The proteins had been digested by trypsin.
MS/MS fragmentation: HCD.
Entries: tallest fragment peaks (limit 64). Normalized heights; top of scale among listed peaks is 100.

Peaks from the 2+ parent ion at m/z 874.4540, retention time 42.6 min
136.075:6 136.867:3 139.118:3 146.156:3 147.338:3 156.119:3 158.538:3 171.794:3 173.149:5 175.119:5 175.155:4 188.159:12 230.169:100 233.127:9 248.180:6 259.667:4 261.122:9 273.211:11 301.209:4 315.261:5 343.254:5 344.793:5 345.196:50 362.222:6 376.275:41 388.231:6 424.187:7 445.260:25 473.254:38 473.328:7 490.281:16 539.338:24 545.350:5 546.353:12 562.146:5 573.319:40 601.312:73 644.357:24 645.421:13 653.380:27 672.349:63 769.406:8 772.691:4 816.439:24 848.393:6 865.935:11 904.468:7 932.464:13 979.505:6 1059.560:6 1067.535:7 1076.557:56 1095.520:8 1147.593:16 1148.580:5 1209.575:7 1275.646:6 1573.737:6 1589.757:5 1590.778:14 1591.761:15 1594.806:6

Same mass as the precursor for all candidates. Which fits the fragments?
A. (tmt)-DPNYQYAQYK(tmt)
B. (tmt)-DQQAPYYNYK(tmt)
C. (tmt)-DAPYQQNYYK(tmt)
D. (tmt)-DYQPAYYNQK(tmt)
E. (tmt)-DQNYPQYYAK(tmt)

It's B: (tmt)-DQQAPYYNYK(tmt).

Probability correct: 99%
Peaks accounted for: imm. Y = 136.075, cleaved tag = 230.169, internal PY-CO = 233.127, internal PY = 261.122, b1 = 345.196, y1 = 376.275, internal PYY = 424.187, a2 = 445.260, b2 = 473.254, y2 = 539.338, a3 = 573.319, b3 = 601.312, a4 = 644.357, y3 = 653.380, b4 = 672.349, b5 = 769.406, y4 = 816.439, prec-NH3²⁺ = 865.935, a6 = 904.468, b6 = 932.464, y5 = 979.505, a7 = 1067.535, y6 = 1076.557, b7 = 1095.520, y7 = 1147.593, b8 = 1209.575, y8 = 1275.646